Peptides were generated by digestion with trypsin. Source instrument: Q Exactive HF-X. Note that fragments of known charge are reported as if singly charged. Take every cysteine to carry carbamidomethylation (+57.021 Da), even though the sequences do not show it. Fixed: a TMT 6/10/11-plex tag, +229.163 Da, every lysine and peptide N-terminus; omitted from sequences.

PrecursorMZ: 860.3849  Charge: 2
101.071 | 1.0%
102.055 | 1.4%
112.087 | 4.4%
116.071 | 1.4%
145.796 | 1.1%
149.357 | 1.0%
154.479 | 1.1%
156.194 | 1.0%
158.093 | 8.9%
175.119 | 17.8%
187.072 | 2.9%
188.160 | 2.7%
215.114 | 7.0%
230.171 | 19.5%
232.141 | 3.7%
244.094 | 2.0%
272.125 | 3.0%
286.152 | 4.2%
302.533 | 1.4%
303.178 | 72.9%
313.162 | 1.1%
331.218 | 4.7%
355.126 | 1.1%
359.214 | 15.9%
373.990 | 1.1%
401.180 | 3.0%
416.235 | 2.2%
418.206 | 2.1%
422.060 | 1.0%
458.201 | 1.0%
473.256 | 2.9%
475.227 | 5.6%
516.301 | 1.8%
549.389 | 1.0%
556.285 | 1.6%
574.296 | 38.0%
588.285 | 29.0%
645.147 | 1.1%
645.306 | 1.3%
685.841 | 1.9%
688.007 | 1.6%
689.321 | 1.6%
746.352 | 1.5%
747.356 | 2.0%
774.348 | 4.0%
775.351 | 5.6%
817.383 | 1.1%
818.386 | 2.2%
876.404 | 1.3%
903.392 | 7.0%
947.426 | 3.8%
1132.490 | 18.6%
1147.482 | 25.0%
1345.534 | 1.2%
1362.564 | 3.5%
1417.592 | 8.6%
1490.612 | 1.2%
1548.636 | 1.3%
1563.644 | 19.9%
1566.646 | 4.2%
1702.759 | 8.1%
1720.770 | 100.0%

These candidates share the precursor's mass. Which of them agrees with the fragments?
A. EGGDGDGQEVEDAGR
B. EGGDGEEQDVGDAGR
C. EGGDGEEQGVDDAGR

B, which is EGGDGEEQDVGDAGR.

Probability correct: 0.99
Annotation:
- 175.12: y1
- 232.14: y2
- 303.18: y3
- 418.21: y4
- 475.23: y5
- 574.30: y6
- 689.32: y7
- 817.38: y8
- 1132.49: y11
- 359.21: b1
- 416.24: b2
- 473.26: b3
- 588.29: b4
- 645.31: b5
- 774.35: b6
- 903.39: b7
- 1417.59: b12
- 158.09: y1-NH3
- 215.11: y2-NH3
- 286.15: y3-NH3
- 401.18: y4-NH3
- 458.20: y5-NH3
- 556.29: y6-H2O
- 331.22: a1
- 746.35: a6
- 187.07: int. GE
- 244.09: int. QD
- 272.13: int. DVG
- 101.07: imm(Q)
- 102.06: imm(E)
- 112.09: imm(R-NH3)
- 230.17: cleaved tag